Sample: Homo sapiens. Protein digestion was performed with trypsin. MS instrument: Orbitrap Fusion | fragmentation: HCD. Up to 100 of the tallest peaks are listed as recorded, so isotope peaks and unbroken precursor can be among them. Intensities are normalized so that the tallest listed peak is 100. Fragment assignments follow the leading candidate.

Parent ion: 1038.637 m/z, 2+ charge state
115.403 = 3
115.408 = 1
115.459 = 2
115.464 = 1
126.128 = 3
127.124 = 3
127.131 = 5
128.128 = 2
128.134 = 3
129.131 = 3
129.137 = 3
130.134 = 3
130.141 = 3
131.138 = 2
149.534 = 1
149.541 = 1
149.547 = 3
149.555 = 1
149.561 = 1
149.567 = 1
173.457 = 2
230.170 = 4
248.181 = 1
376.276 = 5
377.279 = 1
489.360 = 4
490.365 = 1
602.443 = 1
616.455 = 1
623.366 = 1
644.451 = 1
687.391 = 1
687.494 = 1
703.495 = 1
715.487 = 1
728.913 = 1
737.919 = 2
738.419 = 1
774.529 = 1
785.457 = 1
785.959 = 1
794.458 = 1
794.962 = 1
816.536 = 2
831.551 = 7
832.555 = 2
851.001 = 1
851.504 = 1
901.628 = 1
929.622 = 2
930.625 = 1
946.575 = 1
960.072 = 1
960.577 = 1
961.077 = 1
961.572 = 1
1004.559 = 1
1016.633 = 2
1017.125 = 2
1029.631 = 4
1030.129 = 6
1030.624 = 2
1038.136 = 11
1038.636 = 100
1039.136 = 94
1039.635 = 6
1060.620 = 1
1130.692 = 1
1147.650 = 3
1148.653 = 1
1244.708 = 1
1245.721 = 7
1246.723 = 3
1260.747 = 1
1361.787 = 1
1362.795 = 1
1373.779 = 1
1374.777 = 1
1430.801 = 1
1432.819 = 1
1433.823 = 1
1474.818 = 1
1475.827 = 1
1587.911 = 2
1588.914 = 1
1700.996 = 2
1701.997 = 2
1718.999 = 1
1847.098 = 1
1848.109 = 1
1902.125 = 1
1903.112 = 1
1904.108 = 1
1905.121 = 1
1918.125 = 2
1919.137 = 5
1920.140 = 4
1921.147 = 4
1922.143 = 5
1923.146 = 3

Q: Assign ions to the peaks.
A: {"1038.636": "precursor^2+", "1039.136": "precursor^2+ iso1", "1245.721": "b8", "831.551": "y6", "1039.635": "precursor^2+ iso2", "1030.129": "precursor-H2O^2+ iso1", "376.276": "y1", "127.131": "reporter", "230.170": "intact tag", "1029.631": "precursor-H2O^2+", "489.360": "y2", "128.134": "reporter", "126.128": "reporter", "127.124": "reporter", "1246.723": "b8 iso1", "130.141": "reporter", "129.131": "reporter", "130.134": "reporter", "129.137": "reporter", "1147.650": "y9", "1030.624": "precursor-H2O^2+ iso2", "1700.996": "b13", "929.622": "b5", "737.919": "b11^2+", "128.128": "reporter", "131.138": "reporter", "1587.911": "b12", "832.555": "y6 iso1", "816.536": "b4", "1701.997": "b13 iso1", "1373.779": "b10", "1130.692": "b7", "644.451": "b2", "602.443": "y3", "1474.818": "b11", "1588.914": "b12 iso1", "794.458": "b12^2+", "715.487": "b3", "738.419": "b11^2+ iso1", "1432.819": "y12", "1260.747": "y10", "1361.787": "y11", "1148.653": "y9 iso1", "946.575": "y7", "728.913": "b11-H2O^2+", "623.366": "b8^2+", "703.495": "y4", "785.457": "b12-H2O^2+", "1060.620": "y8", "1433.823": "y12 iso1", "1475.827": "b11 iso1", "1362.795": "y11 iso1", "785.959": "b12-H2O^2+ iso1", "616.455": "a2", "851.001": "b13^2+", "901.628": "a5", "930.625": "b5 iso1", "687.391": "b10^2+", "490.365": "y2 iso1", "851.504": "b13^2+ iso1", "1374.777": "b10 iso1", "794.962": "b12^2+ iso1", "377.279": "y1 iso1", "687.494": "a3", "774.529": "y5"}

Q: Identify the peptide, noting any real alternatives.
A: [TMT6plex]-GK[TMT6plex]ATISNDGATILK[TMT6plex]
Est. probability: 0.99